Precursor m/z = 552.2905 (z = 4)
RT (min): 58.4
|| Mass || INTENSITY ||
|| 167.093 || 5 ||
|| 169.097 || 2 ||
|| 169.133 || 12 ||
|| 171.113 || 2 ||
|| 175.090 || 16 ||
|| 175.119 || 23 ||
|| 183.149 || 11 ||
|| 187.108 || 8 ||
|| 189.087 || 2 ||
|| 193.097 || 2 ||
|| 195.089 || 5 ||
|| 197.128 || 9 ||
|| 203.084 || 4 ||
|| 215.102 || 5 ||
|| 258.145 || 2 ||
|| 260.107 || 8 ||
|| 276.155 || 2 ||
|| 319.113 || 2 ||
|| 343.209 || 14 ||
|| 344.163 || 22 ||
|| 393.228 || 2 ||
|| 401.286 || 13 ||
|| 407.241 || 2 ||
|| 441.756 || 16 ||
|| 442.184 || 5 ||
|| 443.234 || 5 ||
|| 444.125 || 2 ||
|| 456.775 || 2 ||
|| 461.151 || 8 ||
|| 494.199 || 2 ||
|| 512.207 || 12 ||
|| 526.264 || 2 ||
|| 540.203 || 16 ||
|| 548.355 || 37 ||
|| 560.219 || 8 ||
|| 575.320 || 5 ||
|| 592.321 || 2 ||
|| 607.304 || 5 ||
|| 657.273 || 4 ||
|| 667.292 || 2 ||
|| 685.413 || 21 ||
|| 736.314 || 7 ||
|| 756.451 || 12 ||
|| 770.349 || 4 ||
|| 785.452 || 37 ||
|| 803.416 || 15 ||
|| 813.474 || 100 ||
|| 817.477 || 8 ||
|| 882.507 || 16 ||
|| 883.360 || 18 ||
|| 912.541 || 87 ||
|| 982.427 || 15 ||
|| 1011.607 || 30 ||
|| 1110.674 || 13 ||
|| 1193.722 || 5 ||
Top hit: GGVDTEGHPVM(+15.99)VVVGAHFLLR (confidence 0.90)
Formula: C98H156N28O28S
Calculated mass: 2205.1365 Da
Precursor error: -1.6 ppm
Order not fixed by the main ion series: G1-M11
Interpreted peaks: 175.12 -> y1; 401.29 -> y3; 548.36 -> y4; 685.41 -> y5; 343.21 -> y5++; 756.45 -> y6; 813.47 -> y7; 407.24 -> y7++; 912.54 -> y8; 456.78 -> y8++; 1011.61 -> y9; 1110.67 -> y10; 1193.72 -> y11-CH4SO; 167.09 -> internal-GH-CO; 169.13 -> internal-PV-CO; 187.11 -> internal-VD-CO; 195.09 -> internal-GH; 197.13 -> internal-PV; 215.10 -> internal-VD; 344.16 -> internal-PVM(+15.99); 443.23 -> internal-PVM(+15.99)V

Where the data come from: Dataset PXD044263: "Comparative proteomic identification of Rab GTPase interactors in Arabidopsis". Sample origin: Arabidopsis thaliana. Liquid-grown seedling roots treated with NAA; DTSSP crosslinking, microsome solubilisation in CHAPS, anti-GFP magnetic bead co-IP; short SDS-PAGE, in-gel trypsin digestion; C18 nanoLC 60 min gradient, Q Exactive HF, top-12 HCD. Experimental condition: strain: Col-0; material: roots; treatment: naphthyl acetic acid; dose: 5 µM; time: 3 days after treatment (17 days growth); medium: 0.3x Murashige and Skoog, 1% sucrose, liquid; extract: anti-GFP co-immunoprecipitation of crosslinked microsomes. The digest was prepared with trypsin.